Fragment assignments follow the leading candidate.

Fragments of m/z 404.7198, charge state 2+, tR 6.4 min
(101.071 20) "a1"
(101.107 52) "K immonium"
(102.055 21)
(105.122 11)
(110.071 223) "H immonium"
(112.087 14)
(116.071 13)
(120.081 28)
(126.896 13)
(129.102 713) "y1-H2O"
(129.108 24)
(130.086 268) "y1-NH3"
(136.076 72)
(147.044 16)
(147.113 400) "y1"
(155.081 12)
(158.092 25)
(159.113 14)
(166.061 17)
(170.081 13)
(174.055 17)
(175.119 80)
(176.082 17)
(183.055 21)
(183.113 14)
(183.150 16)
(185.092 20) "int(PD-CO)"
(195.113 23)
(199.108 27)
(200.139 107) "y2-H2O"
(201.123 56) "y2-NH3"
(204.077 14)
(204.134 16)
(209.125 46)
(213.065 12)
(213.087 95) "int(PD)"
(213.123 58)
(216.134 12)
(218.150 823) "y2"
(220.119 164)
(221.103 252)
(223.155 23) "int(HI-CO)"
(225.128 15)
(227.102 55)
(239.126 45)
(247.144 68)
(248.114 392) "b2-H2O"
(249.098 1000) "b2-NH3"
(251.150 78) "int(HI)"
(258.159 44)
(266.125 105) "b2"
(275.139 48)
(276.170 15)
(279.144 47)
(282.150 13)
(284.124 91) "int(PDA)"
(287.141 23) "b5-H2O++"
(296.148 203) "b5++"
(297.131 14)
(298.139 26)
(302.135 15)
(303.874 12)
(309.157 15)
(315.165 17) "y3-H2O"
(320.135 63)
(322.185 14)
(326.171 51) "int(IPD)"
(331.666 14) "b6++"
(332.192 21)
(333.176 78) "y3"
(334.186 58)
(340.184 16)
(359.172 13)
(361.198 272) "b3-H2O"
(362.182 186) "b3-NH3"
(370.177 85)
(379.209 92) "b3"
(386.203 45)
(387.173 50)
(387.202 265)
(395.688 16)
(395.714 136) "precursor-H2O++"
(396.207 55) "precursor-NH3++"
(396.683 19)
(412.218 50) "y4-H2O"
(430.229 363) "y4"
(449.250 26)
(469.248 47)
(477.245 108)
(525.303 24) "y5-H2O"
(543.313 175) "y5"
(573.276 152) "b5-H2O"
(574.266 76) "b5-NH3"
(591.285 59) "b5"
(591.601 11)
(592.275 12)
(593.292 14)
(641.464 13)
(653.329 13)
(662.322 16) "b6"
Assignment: QHIPDAK
How sure: 0.98
PTMs: none
Molecular formula: C35H57N11O11
Intensity explained: 73%
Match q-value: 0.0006
Precursor neutral mass: 807.425 Da
Order not shown by the fragments: Q1-H2

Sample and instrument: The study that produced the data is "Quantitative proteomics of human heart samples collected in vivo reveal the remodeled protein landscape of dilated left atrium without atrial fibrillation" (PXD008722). The biological source of the sample is Homo sapiens. Experimental condition: material: right atrium biopsy; clinical group: mitral valve regurgitation; fraction: 7. Digestion protease: trypsin. Spectra were acquired by HCD fragmentation; the instrument was Q Exactive.